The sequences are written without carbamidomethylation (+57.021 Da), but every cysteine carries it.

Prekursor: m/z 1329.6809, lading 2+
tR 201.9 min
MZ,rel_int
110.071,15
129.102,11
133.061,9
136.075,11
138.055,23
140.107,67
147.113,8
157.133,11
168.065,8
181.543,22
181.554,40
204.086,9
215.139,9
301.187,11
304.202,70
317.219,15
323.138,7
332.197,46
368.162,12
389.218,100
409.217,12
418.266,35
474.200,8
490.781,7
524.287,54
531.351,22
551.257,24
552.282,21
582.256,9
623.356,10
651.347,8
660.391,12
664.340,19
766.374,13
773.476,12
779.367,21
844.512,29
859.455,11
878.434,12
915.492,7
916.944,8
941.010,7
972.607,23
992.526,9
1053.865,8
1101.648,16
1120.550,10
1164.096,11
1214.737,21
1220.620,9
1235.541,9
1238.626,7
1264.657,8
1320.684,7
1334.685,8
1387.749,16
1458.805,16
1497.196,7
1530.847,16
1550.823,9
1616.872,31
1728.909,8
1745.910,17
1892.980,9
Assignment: K(prop)FGYVDFESAEDLEKALELTGLK
How sure: fairly confident, 90%
Calculated mass: 2657.3476 Da; Share of listed intensity explained: 60%; Protein: Nucleolin (NCL, P19338); Organism: Homo sapiens; Observed mass: 2657.347 Da
Peak labels: {"y1-H2O+": 129.102, "imm. Y": 136.075, "y1+": 147.113, "a1+": 157.133, "internal LT": 215.139, "a2+": 304.202, "y3+": 317.219, "b2+": 332.197, "internal FGY": 368.162, "b3+": 389.218, "y4+": 418.266, "a4+": 524.287, "y5+": 531.351, "b4+": 552.282, "a5+": 623.356, "b5+": 651.347, "y6+": 660.391, "b6+": 766.374, "y7+": 773.476, "b13++": 779.367, "y8+": 844.512, "y9+": 972.607, "y10+": 1101.648, "y21++": 1164.096, "y11+": 1214.737, "parent-H2O++": 1320.684, "y13+": 1458.805, "y15+": 1616.872, "y16+": 1745.910, "y17+": 1892.980}

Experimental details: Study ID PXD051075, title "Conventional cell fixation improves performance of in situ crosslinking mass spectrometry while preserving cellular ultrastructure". Species listed for the study: Escherichia coli and Homo sapiens. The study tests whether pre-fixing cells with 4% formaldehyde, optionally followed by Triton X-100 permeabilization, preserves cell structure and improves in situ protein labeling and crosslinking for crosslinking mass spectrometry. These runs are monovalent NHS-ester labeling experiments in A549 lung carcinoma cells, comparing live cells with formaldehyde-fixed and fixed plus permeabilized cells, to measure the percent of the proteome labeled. The sample: strain: A549; material: cells; treatment: no fixation; dose: 1 mM labeling reagent; time: 30 min labeling; medium: Ham's F-12K with 10% FBS. The protease used was trypsin. Acquisition details: instrument Orbitrap Eclipse, fragmentation HCD.